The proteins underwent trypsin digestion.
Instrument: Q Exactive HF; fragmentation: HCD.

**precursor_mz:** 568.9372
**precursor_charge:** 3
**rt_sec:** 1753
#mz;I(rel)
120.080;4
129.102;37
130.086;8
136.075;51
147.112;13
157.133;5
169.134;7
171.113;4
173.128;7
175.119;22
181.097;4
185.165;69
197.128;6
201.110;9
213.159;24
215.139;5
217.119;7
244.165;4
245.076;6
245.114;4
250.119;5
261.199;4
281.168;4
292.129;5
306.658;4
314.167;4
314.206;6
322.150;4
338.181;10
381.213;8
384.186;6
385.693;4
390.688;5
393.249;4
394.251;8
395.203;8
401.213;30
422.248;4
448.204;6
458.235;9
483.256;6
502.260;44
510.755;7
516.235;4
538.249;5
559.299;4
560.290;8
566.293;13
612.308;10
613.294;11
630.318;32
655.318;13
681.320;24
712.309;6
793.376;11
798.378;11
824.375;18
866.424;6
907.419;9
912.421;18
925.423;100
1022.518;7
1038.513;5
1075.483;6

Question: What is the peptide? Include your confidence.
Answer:
#1 TVHGPYE(+14.02)NYQTPER (confidence 0.90)

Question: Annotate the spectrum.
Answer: {"136.075": "Y immonium", "502.260": "y4", "630.318": "y5", "401.213": "y3", "175.119": "y1", "912.421": "b8", "655.318": "b6", "793.376": "y6", "613.294": "y5-NH3", "798.378": "b7", "338.181": "b3", "612.308": "y5-H2O", "201.110": "y3^2", "907.419": "y7", "395.203": "b4", "173.128": "a2", "384.186": "y3-NH3", "1075.483": "b9", "448.204": "b8-NH3^2", "292.129": "internal YQ", "390.688": "b7-H2O^2", "538.249": "b9^2", "306.658": "y5-H2O^2"}

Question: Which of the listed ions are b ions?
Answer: b3, b4, b6, b7, b8 and b9.